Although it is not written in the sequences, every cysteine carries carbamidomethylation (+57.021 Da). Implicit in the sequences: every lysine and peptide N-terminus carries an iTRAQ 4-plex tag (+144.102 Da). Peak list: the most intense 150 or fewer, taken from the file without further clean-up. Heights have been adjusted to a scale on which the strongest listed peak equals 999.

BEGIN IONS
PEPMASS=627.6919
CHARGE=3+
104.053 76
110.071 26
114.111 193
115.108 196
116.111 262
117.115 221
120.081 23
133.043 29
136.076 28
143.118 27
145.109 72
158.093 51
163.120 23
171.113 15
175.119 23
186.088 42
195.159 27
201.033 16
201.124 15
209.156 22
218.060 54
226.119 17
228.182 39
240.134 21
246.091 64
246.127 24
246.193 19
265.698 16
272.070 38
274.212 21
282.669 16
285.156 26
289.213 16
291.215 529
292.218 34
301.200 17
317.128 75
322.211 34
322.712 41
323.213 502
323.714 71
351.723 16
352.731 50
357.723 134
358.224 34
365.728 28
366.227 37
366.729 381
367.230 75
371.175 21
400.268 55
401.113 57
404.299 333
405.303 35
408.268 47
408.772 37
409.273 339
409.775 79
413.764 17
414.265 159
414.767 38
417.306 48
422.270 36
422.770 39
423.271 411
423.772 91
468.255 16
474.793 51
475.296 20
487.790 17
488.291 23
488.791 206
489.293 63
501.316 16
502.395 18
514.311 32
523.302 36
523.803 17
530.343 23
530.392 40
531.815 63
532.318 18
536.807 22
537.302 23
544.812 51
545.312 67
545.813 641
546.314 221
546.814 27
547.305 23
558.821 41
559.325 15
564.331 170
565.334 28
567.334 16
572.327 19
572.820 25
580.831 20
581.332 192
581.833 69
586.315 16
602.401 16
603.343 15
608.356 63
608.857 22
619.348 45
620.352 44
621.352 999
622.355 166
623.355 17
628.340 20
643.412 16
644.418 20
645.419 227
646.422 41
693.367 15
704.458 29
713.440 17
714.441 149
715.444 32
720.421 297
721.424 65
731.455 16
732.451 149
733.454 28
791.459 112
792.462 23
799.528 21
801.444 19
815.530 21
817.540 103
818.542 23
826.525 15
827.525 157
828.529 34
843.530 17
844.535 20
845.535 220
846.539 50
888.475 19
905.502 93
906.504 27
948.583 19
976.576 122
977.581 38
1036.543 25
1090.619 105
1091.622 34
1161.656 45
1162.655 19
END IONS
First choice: KIDSLMNAVGCLK
Confidence: 99%
Modifications: only the fixed ones
Intensity explained: 81%
Neutral mass: 1880.054 Da
Order taken from the database: none
Annotation: immonium M (104.053); reporter (114.111); reporter (115.108); reporter (116.111); reporter (117.115); immonium C(cam) (133.043); internal AV-CO (143.118); tag ion (145.109); internal NA-CO (158.093); internal AV (171.113); internal NA (186.088); internal SL (201.124); b_1^2 (209.156); internal GC (218.060); internal MN (246.091); b_2^2 (265.698); y_3^2 (282.669); internal NAV (285.156); y_1 (291.215); y_1+i (292.218); internal MNA (317.128); b_3^2 (323.213); b_3^2+i (323.714); b_4-H2O^2 (357.723); b_4-H2O^2+i (358.224); b_4^2 (366.729); b_4^2+i (367.230); y_2 (404.299); y_2+i (405.303); b_5-H2O^2 (414.265); b_5-H2O^2+i (414.767); b_1 (417.306); b_5^2 (423.271); b_5^2+i (423.772); b_6^2 (488.791); b_6^2+i (489.293); a_2 (502.395); b_2 (530.392); b_7-H2O^2 (536.807); b_7-NH3^2 (537.302); b_7^2 (545.813); b_7^2+i (546.314); b_7^2+2i (546.814); y_3-NH3 (547.305); y_3 (564.331); y_3+i (565.334); b_8-H2O^2 (572.327); b_8-NH3^2 (572.820); b_8^2 (581.332); b_8^2+i (581.833); y_4-H2O (603.343); y_4 (621.352); y_4+i (622.355); y_4+2i (623.355); b_3 (645.419); b_3+i (646.422); a_4 (704.458); b_4-H2O (714.441); b_4-H2O+i (715.444); y_5 (720.421); y_5+i (721.424); b_4 (732.451); b_4+i (733.454); y_6 (791.459); y_6+i (792.462); a_5 (817.540); a_5+i (818.542); b_5-H2O (827.525); b_5-H2O+i (828.529); b_5 (845.535); b_5+i (846.539); y_7-NH3 (888.475); y_7 (905.502); y_7+i (906.504); a_6 (948.583); b_6 (976.576); b_6+i (977.581); y_8 (1036.543); b_7 (1090.619); b_7+i (1091.622); b_8 (1161.656); b_8+i (1162.655)

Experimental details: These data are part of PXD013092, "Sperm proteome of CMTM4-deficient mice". The origin of the sample is Mus musculus. Enzyme: trypsin. Instrument | Q Exactive.